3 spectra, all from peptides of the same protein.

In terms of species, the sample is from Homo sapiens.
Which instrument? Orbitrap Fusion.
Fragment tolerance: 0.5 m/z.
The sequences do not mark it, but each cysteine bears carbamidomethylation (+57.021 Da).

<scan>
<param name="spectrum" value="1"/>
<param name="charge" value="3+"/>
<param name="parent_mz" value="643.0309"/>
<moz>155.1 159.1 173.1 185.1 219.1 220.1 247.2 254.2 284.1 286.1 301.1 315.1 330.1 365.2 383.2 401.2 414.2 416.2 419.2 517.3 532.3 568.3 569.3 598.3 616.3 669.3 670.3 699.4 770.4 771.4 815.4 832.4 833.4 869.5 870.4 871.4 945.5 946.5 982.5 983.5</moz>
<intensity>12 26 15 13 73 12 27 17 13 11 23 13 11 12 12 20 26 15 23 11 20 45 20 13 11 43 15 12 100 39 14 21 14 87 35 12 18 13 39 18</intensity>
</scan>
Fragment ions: [(155.1, "y1 +K[+8.0142]"), (254.2, "y2 +V"), (383.2, "y3 +E"), (568.3, "y5 +GQ"), (669.3, "y6 +T"), (770.4, "y7 +T"), (869.5, "y8 +V"), (982.5, "y9 +L"), (247.2, "b2 +FV"), (419.2, "b4 +TA"), (532.3, "b5 +I"), (832.4, "b7 +WN"), (945.5, "b8 +L"), (365.2, "y3-H2O"), (330.1, "b3-H2O"), (401.2, "b4-H2O"), (815.4, "b7-NH3"), (219.1, "a2"), (159.1, "imm. W"), (569.3, "y5 13C"), (670.3, "y6 13C"), (771.4, "y7 13C"), (833.4, "b7 13C"), (870.4, "y8 13C"), (946.5, "b8 13C"), (983.5, "y9 13C")]
Plausible peptides:
1) FVTAIWNLLVTTGQEVK[+8.0142] (99%)

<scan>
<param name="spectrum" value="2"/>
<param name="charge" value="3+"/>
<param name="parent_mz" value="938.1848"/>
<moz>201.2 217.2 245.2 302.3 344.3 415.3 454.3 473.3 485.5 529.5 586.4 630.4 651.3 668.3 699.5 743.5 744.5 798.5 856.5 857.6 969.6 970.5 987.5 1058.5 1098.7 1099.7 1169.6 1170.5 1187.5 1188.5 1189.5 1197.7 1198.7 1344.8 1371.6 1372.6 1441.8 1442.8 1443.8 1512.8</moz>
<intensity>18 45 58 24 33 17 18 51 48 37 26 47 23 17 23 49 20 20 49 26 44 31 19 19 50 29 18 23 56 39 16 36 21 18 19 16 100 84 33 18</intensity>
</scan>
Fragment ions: [(302.3, "y2 +FK[+8.0142]"), (415.3, "y3 +L"), (630.4, "y5 +TN"), (743.5, "y6 +L"), (856.5, "y7 +L"), (969.6, "y8 +I"), (485.5, "y8++"), (1098.7, "y9 +E"), (1197.7, "y10 +V"), (1344.8, "y11 +F"), (1441.8, "y12 +P"), (1512.8, "y13 +A"), (454.3, "b5"), (668.3, "b7 +TL"), (987.5, "b10 +FTA"), (1058.5, "b11 +A"), (1187.5, "b12 +E"), (1371.6, "b14 +IA"), (1169.6, "b12-H2O"), (1170.5, "b12-NH3"), (744.5, "y6 13C"), (857.6, "y7 13C"), (970.5, "y8 13C"), (1099.7, "y9 13C"), (1188.5, "b12 13C"), (1198.7, "y10 13C"), (1372.6, "b14 13C"), (1442.8, "y12 13C")]
Plausible peptides:
1) GPNNATLFTAAEIAPFVEILLTNLFK[+8.0142] (99%)

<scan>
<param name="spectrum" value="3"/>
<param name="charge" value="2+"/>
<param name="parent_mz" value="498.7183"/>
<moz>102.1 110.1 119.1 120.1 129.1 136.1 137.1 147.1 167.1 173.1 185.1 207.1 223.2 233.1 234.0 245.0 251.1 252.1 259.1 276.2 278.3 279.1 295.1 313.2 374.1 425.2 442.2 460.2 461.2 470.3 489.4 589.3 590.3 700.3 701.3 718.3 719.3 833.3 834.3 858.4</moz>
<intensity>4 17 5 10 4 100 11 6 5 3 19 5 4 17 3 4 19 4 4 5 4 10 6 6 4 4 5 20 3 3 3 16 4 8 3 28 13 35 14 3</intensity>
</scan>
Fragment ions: [(185.1, "y1 +R[+10.0083]"), (313.2, "y2 +Q"), (460.2, "y3 +F"), (589.3, "y4 +E"), (718.3, "y5 +E"), (833.3, "y6 +D"), (279.1, "b2 +YD"), (167.1, "y1-H2O"), (442.2, "y3-H2O"), (700.3, "y5-H2O"), (251.1, "a2"), (120.1, "imm. F"), (461.2, "y3 13C"), (590.3, "y4 13C"), (719.3, "y5 13C"), (834.3, "y6 13C")]
Plausible peptides:
1) YDEEFQR[+10.0083] (99%)

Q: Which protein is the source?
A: Exportin-2 (CSE1L, P55060).

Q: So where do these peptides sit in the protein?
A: YDEEFQR (282-288), FVTAIWNLLVTTGQEVK (293-309), GPNNATLFTAAEIAPFVEILLTNLFK (534-559).

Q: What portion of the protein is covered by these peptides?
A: 50 of the 971 residues, or 5%.